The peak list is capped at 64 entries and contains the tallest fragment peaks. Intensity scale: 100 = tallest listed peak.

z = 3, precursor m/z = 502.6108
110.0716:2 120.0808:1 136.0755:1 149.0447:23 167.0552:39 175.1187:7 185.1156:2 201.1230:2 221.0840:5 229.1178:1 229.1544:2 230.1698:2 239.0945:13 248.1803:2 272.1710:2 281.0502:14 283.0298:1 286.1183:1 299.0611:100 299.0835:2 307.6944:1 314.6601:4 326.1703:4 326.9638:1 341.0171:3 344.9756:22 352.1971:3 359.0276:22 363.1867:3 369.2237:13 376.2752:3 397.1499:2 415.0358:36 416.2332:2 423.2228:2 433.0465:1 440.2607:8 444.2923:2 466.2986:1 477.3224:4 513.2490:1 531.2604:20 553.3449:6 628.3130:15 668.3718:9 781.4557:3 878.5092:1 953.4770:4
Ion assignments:
175.12	y1
272.17	y2
369.22	y3
185.12	y3++
440.26	y4
553.34	y5
668.37	y6
781.46	y7
878.51	y8
416.23	b2
531.26	b3
628.31	b4
953.48	b7
352.20	y3-NH3
513.25	b3-H2O
326.17	internal PLD
423.22	internal DPPL
230.17	tag ion
Candidates, best first:
- (tmt)-ADDPPLDLAPPR - almost certain, 99%
PTMs: a TMT 6/10/11-plex tag on the N-terminus
Precursor error: +1.1 ppm
Backbone bonds with an ion: 10 of 11
Organism: Oceanidesulfovibrio marinus

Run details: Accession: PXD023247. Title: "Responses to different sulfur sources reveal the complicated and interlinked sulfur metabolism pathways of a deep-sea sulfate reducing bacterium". Material from Oceanidesulfovibrio marinus was analysed. Sample details: run type: fraction series; strain: CS1; material: cells. Proteins were subjected to digestion with trypsin. The instrument was Q Exactive Plus, and the fragmentation method was HCD.